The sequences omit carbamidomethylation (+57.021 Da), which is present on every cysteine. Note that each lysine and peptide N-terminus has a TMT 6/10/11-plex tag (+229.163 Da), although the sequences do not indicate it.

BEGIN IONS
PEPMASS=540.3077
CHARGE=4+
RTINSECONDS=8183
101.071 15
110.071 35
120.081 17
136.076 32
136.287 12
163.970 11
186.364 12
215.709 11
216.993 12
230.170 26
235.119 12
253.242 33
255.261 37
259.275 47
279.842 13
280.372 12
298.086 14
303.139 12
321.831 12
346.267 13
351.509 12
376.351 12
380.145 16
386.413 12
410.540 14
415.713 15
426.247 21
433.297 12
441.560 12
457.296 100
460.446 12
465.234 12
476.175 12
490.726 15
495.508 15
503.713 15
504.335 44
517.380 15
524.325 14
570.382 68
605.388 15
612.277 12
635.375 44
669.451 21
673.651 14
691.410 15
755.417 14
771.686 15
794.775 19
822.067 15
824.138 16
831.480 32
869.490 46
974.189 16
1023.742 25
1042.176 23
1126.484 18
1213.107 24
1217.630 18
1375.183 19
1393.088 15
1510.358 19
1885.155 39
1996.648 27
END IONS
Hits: {"VQIVYTDLQPHMAGK": "near certain, 99%"}
Chemical formula: C92[13C]8H162N22[15N]2O26S; Calculated mass: 2157.2022 Da; Error: -0.2 ppm; Backbone bonds with an ion: 7 of 14; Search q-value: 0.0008; Precursor neutral mass: 2157.202 Da
Annotated peaks:
mz,ion
457.30,b2
570.38,b3
869.49,y6
504.34,y3
635.38,y4
110.07,immonium H
136.08,immonium Y
230.17,cleaved tag
669.45,b4
380.15,YTD internal
101.07,immonium Q
433.30,y2

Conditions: The sample material stems from Mytilus galloprovincialis. Recorded for this sample: run type: fraction series; material: gills; mixed conditions: control, solvent control (acetone) and TDCPP 10 µg/L at 7 and 28 days; extract: high pH reversed-phase peptide fraction; fraction: fraction 6. The enzyme used for digestion was trypsin. Note that the instrument was LTQ Orbitrap Elite.